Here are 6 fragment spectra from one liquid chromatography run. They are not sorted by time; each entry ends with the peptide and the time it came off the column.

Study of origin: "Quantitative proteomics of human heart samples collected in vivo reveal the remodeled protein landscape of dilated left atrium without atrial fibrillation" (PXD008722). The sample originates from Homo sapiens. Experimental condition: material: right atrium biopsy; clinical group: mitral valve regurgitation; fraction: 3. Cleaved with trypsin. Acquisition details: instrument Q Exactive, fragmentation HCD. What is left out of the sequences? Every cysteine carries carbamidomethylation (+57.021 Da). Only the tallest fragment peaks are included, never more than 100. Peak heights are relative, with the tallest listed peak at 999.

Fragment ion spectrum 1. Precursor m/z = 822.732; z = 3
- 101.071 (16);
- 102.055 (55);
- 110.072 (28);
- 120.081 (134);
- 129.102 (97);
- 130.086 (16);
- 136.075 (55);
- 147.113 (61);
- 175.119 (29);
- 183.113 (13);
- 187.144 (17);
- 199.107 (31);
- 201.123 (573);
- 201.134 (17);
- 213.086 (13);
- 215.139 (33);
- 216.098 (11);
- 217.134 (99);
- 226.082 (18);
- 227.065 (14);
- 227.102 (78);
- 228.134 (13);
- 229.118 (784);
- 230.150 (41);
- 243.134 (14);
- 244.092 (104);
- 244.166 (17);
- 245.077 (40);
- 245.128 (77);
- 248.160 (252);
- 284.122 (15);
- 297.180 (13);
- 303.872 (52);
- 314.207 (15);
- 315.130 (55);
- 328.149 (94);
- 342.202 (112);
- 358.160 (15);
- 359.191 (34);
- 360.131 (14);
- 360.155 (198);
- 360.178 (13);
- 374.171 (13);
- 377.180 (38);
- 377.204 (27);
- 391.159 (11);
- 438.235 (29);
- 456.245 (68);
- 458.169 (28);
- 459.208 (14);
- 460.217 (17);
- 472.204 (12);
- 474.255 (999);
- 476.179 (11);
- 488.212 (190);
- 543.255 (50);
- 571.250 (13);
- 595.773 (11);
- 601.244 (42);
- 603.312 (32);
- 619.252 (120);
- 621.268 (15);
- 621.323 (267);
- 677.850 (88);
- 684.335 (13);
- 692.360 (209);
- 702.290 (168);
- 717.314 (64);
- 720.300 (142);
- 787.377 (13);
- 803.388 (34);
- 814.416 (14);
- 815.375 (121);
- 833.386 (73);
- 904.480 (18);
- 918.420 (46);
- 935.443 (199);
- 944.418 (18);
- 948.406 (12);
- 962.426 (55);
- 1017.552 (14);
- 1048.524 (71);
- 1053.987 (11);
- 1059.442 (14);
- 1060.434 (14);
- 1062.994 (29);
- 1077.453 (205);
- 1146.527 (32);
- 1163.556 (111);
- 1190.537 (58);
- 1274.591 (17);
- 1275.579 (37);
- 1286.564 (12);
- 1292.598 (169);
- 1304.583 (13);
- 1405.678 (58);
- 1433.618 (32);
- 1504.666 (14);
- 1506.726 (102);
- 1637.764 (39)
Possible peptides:
1. N[Deamidated]LIPFDQMTIEDLNEAFPETK	0.95
Annotation: 474.255 [y4], 229.118 [b2], 201.123 [a2], 621.323 [y5], 248.160 [y2], 692.360 [y6], 935.443 [y8], 360.155 [internal PFD], 488.212 [internal PFDQ], 1292.598 [y11], 720.300 [internal PFDQMT], 120.081 [imm F], 619.252 [internal PFDQM], 342.202 [b3], 1163.556 [y10], 244.092 [internal DQ], 1506.726 [y13], 217.134 [internal PF-CO], 129.102 [y1-H2O], 328.149 [internal PET], 227.102 [internal PE], 245.128 [internal PF], 1048.524 [y9], 456.245 [y4-H2O], 147.113 [y1], 1405.678 [y12], 102.055 [imm E], 315.130 [internal NEA], 918.420 [y8-NH3], 230.150 [y2-H2O], 245.077 [internal ED], 1637.764 [y14], 1275.579 [y11-NH3], 803.388 [y7-H2O], 359.191 [y3-H2O], 215.139 [internal TI], 1146.527 [y10-NH3], 603.312 [y5-H2O], 199.107 [internal PE-CO], 1062.994 [y18²⁺], 377.204 [y3], 1274.591 [y11-H2O], 187.144 [internal TI-CO], 101.071 [imm Q], 130.086 [y1-NH3], 358.160 [internal IED], 314.207 [a3], 227.065 [internal ED-H2O], 243.134 [internal IE], 459.208 [internal TIED], 228.134 [internal LN], 374.171 [internal FPE], 360.178 [y3-NH3], 472.204 [internal EDLN], 476.179 [internal DQMT], 216.098 [internal DQ-CO], 391.159 [internal FDQ], 1053.987 [y18-H2O²⁺]
Retention time: 58.3 min

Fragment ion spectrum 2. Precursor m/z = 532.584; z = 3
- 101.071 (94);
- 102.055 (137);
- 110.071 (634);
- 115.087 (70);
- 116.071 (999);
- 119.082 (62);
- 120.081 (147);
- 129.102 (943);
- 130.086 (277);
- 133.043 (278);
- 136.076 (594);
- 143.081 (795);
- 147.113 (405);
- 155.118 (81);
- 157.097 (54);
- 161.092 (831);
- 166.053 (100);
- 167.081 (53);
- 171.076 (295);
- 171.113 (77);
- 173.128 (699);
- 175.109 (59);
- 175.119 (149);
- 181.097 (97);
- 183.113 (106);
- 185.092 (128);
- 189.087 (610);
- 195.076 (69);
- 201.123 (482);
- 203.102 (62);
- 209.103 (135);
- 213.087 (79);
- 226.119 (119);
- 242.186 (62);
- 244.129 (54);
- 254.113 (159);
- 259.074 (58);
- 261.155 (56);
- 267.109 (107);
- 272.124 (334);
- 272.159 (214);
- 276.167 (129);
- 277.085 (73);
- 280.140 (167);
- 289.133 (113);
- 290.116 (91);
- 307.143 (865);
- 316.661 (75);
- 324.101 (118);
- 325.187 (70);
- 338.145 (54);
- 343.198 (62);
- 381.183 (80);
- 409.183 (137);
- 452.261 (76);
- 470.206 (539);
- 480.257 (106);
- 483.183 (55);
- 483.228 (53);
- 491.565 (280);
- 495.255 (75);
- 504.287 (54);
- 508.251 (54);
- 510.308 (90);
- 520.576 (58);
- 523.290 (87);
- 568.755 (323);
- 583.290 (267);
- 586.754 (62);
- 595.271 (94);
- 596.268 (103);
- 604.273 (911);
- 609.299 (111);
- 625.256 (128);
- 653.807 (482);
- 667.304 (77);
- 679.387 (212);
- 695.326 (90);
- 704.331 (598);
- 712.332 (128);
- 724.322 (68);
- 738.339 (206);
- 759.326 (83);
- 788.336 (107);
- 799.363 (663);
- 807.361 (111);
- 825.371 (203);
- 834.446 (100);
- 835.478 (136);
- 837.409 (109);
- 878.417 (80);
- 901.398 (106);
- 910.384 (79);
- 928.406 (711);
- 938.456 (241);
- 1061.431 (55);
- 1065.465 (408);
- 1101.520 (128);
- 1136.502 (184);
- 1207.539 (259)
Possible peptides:
1. STTVAAHESEIYCK	0.99
Annotation: 129.102 [y1-H2O], 604.273 [y10²⁺], 307.143 [y2], 161.092 [a2], 143.081 [internal AA], 928.406 [y7], 173.128 [internal TV-CO], 799.363 [y6], 110.071 [imm H], 189.087 [b2], 704.331 [y12²⁺], 136.076 [imm Y], 470.206 [y3], 201.123 [internal TV], 653.807 [y11²⁺], 1065.465 [y8], 147.113 [y1], 272.124 [b3-H2O], 568.755 [y9²⁺], 171.076 [b2-H2O], 133.043 [imm C(cam)], 130.086 [y1-NH3], 583.290 [y4], 1207.539 [y10], 272.159 [internal TVA], 1136.502 [y9], 280.140 [internal AAH], 102.055 [imm E], 409.183 [internal AAHE], 209.103 [internal AH], 712.332 [y5], 185.092 [internal TT-H2O], 324.101 [internal YC], 289.133 [y2-H2O], 267.109 [internal HE], 183.113 [internal TV-H2O], 595.271 [y10-H2O²⁺], 290.116 [y2-NH3], 695.326 [y12-H2O²⁺], 171.113 [internal VA], 115.087 [internal AA-CO], 203.102 [internal TT], 343.198 [internal TVAA], 175.109 [internal TT-CO], 483.183 [internal HESE], 338.145 [internal AHE]
Retention time: 19.0 min

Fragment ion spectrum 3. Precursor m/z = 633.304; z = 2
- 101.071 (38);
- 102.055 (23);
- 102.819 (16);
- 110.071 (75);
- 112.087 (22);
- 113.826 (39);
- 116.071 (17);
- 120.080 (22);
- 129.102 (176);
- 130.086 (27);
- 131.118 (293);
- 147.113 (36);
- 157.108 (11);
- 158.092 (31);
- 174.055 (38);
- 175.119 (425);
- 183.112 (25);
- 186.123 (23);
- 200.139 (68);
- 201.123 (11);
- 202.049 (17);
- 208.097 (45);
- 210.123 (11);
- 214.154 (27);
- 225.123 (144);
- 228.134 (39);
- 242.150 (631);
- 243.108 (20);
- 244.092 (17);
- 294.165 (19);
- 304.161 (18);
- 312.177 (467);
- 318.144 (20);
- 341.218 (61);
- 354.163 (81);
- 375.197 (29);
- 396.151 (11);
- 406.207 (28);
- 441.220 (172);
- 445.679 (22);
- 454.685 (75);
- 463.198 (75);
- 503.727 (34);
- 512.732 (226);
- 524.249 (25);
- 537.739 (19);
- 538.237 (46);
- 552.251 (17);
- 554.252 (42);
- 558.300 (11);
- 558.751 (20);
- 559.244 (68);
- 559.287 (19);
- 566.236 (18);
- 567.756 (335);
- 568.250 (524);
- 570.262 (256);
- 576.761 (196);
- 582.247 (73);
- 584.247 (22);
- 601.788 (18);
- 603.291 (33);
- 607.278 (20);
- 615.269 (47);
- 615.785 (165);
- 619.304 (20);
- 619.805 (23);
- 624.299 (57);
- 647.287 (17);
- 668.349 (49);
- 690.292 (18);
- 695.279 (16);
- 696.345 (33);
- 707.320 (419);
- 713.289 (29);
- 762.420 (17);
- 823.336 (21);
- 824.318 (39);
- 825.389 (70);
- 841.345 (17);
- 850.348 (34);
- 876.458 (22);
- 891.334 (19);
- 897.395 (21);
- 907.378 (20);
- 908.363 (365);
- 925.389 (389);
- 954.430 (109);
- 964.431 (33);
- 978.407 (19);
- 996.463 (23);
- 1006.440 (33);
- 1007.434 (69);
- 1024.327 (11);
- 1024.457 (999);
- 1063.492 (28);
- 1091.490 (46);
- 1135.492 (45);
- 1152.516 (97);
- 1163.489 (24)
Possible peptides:
1. IQVW[Dioxidation]HEEHR	0.90
Annotation: 1024.457 [y7], 242.150 [b2], 568.250 [y8-NH3²⁺], 312.177 [y2], 175.119 [y1], 707.320 [y5], 925.389 [y6], 908.363 [y6-NH3], 567.756 [y8-H2O²⁺], 570.262 [y4], 512.732 [y7²⁺], 576.761 [y8²⁺], 441.220 [y3], 225.123 [b2-NH3], 954.430 [b7], 1152.516 [y8], 354.163 [y5²⁺], 454.685 [y6-NH3²⁺], 463.198 [y6²⁺], 110.071 [imm H], 825.389 [b6], 1007.434 [y7-NH3], 200.139 [internal QV-CO], 341.218 [b3], 624.299 [precursor-H2O²⁺], 668.349 [a5], 1091.490 [b8], 1135.492 [y8-NH3], 228.134 [internal QV], 101.071 [imm Q], 503.727 [y7-H2O²⁺], 1006.440 [y7-H2O], 696.345 [b5], 158.092 [y1-NH3], 1063.492 [a8], 214.154 [a2], 102.055 [imm E], 112.087 [imm R-NH3], 584.247 [internal VW[Dioxidation]HE], 318.144 [internal VW[Dioxidation]], 907.378 [y6-H2O], 559.287 [b4], 537.739 [b8-NH3²⁺], 294.165 [y2-H2O], 690.292 [y5-NH3], 552.251 [y4-H2O], 396.151 [internal HEE], 157.108 [y1-H2O]
Retention time: 13.3 min

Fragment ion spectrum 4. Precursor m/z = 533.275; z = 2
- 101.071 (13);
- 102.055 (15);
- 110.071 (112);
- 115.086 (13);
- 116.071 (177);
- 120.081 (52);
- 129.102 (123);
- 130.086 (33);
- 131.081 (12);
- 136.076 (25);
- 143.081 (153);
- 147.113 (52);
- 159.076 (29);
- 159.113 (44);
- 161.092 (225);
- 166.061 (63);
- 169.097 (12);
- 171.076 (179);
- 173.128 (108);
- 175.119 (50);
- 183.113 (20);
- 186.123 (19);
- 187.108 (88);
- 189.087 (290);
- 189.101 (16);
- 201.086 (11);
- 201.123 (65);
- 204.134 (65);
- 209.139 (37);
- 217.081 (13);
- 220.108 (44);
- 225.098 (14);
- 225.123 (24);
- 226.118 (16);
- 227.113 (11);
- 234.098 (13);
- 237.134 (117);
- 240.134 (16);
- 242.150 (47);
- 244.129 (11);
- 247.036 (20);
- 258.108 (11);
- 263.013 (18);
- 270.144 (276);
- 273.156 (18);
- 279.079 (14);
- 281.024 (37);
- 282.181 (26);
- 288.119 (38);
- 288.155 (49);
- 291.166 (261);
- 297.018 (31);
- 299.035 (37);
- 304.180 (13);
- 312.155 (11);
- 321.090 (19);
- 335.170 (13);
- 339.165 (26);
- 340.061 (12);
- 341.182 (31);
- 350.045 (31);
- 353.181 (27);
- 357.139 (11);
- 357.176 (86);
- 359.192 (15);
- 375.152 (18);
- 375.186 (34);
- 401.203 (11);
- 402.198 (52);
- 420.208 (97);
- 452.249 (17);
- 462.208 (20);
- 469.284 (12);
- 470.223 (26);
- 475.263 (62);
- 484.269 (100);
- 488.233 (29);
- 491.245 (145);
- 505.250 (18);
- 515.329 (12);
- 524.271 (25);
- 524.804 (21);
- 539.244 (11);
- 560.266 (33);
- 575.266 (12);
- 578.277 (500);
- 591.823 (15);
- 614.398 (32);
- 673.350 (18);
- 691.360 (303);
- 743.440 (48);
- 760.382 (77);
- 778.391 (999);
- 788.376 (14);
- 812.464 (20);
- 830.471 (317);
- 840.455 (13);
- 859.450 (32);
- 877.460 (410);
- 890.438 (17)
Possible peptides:
1. STVSLSAESGK	0.99
Annotation: 778.391 [y8], 578.277 [y6], 877.460 [y9], 691.360 [y7], 189.087 [b2], 270.144 [b3-H2O], 291.166 [y3], 161.092 [a2], 171.076 [b2-H2O], 491.245 [y5], 129.102 [y1-H2O], 173.128 [internal TV-CO], 420.208 [y4], 187.108 [y2-NH3], 357.176 [b4-H2O], 760.382 [y8-H2O], 201.123 [internal TV], 204.134 [y2], 147.113 [y1], 402.198 [y4-H2O], 288.155 [b3], 288.119 [internal SAE], 375.186 [b4], 560.266 [y6-H2O], 130.086 [y1-NH3], 859.450 [y9-H2O], 159.076 [internal SA], 524.271 [precursor-H2O²⁺], 183.113 [internal TV-H2O], 186.123 [y2-H2O], 375.152 [internal SAES], 273.156 [y3-H2O], 673.350 [y7-H2O], 102.055 [imm E], 359.192 [internal SLSA], 217.081 [internal ES], 131.081 [internal SA-CO], 401.203 [internal LSAE], 201.086 [internal AE]
Retention time: 16.2 min

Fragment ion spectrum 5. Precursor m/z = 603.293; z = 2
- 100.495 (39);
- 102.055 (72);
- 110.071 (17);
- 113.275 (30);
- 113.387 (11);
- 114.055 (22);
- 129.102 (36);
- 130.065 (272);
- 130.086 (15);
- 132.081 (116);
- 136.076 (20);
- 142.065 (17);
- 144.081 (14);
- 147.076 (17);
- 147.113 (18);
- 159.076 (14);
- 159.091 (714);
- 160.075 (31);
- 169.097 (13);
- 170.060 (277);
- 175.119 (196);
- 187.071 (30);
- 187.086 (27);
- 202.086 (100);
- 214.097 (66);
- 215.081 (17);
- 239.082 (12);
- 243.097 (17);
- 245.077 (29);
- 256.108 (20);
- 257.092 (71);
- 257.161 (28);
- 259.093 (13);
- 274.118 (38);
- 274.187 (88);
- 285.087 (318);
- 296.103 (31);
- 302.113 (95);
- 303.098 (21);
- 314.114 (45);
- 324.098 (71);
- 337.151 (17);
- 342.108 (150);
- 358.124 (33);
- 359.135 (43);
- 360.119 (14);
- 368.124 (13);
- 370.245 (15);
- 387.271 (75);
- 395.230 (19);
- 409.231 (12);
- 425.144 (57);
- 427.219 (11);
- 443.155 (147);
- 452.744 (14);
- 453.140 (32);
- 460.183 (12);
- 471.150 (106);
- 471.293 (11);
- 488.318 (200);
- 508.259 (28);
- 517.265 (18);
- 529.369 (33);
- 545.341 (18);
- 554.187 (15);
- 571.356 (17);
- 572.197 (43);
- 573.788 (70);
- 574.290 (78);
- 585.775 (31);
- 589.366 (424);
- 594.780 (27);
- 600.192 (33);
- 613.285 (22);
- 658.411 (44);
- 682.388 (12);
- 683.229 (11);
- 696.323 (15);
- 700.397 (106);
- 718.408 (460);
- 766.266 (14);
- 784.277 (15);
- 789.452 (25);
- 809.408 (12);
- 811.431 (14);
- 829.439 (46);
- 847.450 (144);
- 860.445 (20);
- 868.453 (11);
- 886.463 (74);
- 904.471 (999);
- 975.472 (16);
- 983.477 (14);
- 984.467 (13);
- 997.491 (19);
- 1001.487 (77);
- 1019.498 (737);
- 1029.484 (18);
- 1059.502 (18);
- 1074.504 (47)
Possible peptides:
1. WDGQ[Deamidated]ETTLVR	0.99
Annotation: 904.471 [y8], 1019.498 [y9], 159.091 [imm W], 718.408 [y6], 589.366 [y5], 488.318 [y4], 175.119 [y1], 847.450 [y7], 700.397 [y6-H2O], 471.150 [b4-NH3], 302.113 [b2], 274.187 [y2], 1001.487 [y9-H2O], 387.271 [y3], 886.463 [y8-H2O], 102.055 [imm E], 829.439 [y7-H2O], 359.135 [b3], 274.118 [a2], 600.192 [b5-NH3], 187.071 [internal GQ[Deamidated]], 257.161 [y2-NH3], 594.780 [precursor-NH3²⁺], 571.356 [y5-H2O], 370.245 [y3-NH3], 159.076 [internal GQ[Deamidated]-CO], 452.744 [y8²⁺], 259.093 [internal Q[Deamidated]E], 471.293 [y4-NH3]
Retention time: 31.2 min

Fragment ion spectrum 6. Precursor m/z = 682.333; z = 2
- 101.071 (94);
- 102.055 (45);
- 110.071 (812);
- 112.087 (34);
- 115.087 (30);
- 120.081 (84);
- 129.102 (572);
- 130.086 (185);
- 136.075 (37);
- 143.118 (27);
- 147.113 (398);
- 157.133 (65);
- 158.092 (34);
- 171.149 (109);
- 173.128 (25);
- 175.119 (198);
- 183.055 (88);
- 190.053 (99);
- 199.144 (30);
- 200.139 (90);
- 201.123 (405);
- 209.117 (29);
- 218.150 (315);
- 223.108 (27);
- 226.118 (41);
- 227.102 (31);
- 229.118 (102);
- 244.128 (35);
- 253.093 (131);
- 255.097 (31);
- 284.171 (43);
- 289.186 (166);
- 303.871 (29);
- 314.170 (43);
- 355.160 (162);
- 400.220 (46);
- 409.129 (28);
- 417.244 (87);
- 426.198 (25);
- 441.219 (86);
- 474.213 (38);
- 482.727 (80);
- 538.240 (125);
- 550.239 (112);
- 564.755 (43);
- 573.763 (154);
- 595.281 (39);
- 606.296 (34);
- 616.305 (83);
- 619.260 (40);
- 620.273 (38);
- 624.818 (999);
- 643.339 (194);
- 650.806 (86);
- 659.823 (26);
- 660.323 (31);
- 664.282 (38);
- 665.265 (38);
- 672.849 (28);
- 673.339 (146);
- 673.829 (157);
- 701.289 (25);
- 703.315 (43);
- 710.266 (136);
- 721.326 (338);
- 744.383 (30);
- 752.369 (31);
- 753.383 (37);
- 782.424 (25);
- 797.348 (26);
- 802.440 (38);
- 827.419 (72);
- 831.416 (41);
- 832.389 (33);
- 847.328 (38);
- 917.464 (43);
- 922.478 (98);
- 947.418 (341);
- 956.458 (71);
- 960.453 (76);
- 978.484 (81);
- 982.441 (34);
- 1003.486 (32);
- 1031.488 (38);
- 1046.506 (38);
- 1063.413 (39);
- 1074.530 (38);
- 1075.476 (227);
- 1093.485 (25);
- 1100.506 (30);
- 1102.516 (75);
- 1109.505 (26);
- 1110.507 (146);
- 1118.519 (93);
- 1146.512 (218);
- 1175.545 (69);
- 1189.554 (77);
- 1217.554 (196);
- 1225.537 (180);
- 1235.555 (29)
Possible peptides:
1. N[Deamidated]NRFSTPEQAAK	0.98
Annotation: 624.818 [y11²⁺], 129.102 [y1-H2O], 201.123 [y2-NH3], 147.113 [y1], 947.418 [b8], 721.326 [b6], 218.150 [y2], 1075.476 [b9], 1146.512 [b10], 1217.554 [b11], 643.339 [y6], 130.086 [y1-NH3], 289.186 [y3], 355.160 [internal PEQ], 573.763 [b10²⁺], 538.240 [b9²⁺], 101.071 [imm Q], 1118.519 [a10], 200.139 [y2-H2O], 417.244 [y4], 120.081 [imm F], 616.305 [y11-NH3²⁺], 978.484 [y9], 1189.554 [a11], 400.220 [y4-NH3], 102.055 [imm E], 703.315 [b6-H2O], 564.755 [b10-H2O²⁺], 831.416 [y8], 474.213 [b8²⁺], 620.273 [b5], 112.087 [imm R-NH3], 227.102 [internal PE], 744.383 [y7], 426.198 [internal PEQA]
Retention time: 17.8 min